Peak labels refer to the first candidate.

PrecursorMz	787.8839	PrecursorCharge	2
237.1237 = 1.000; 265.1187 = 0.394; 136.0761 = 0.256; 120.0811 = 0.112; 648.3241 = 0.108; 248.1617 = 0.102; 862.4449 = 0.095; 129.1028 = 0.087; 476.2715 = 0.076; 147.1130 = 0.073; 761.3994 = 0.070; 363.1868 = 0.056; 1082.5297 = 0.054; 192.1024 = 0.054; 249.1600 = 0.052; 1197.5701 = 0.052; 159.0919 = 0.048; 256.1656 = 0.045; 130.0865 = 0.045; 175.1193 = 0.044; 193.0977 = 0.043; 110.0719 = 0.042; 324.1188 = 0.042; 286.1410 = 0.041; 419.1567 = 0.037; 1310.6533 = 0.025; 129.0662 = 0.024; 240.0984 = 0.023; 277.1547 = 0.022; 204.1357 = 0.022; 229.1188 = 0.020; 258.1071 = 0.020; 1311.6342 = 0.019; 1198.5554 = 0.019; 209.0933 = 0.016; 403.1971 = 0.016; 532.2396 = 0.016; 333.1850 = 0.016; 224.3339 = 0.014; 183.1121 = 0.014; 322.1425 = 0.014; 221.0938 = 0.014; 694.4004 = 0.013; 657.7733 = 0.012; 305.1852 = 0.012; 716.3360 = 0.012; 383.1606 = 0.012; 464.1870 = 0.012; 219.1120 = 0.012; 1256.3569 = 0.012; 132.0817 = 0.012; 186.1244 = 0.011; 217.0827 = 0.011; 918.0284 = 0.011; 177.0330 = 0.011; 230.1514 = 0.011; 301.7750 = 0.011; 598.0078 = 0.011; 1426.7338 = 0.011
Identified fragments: y1 (147.11); y2 (248.16); y3 (363.19); y4 (476.27); y6 (648.32); y7 (761.40); y8 (862.44); y10 (1082.53); y11 (1197.57); y12 (1310.65); b2 (265.12); y1-H2O (129.10); y1-NH3 (130.09); y2-H2O (230.15); b5-H2O (532.24); a2 (237.12); GY-CO internal (193.10); DT internal (217.08); GY internal (221.09); LD internal (229.12); YL-CO internal (249.16); YL internal (277.15); LDG internal (286.14); GYT internal (322.14); immonium Y (136.08)
Possible peptides: {"TYLDGYTLGDIDTK": "99%"}
Modified residues: none
Chemical formula: C70H107N15O26
Precursor error: +1.3 ppm
Backbone bonds with an ion: 10 of 13
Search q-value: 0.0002
Measured neutral mass: 1573.753 Da

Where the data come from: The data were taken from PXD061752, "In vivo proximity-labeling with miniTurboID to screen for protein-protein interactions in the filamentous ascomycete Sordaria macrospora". The sample comes from Sordaria macrospora. Experimental condition: material: mycelium, biotin affinity-enriched proteins; medium: Biomalt maize medium. Proteins were digested with trypsin. Acquisition instrument: Q Exactive HF. Fragments with a clear isotope pattern were recalculated as singly charged ions.